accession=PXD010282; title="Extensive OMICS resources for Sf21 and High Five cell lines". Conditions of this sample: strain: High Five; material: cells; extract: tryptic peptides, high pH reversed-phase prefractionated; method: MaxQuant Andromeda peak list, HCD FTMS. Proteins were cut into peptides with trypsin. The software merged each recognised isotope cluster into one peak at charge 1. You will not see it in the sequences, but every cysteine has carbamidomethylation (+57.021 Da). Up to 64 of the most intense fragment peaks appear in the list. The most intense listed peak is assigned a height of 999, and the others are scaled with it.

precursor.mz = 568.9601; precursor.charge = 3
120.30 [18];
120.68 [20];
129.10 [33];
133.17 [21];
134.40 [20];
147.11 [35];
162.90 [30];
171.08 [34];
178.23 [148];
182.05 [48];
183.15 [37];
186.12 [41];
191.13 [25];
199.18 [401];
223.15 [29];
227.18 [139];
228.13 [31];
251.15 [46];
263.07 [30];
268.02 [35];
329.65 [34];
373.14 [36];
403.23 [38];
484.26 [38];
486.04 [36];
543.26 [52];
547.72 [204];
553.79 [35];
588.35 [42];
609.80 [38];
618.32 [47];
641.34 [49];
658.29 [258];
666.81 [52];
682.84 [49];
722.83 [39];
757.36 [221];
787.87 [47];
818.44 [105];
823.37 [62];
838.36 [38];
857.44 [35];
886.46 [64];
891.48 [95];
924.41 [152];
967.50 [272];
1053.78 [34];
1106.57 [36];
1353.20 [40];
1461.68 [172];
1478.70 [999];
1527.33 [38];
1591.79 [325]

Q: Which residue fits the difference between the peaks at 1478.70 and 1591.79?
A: The match is leucine or isoleucine (L/I): gap 113.09, residue mass 113.08.

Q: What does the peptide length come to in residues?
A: Residue count: 14.

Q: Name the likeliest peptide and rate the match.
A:
- LLNEESQHLTHQQK (99%)

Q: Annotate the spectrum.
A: 147.11 y1, 403.23 y3, 641.34 y5, 891.48 y7, 1106.57 y9, 553.79 y9++, 618.32 y10++, 682.84 y11++, 1478.70 y12, 1591.79 y13, 227.18 b2, 129.10 y1-H2O, 609.80 y10-NH3++, 1461.68 y12-NH3, 787.87 y13-NH3++, 199.18 a2, 223.15 internal HL-CO, 228.13 internal LN, 251.15 internal HL, 373.14 internal NEE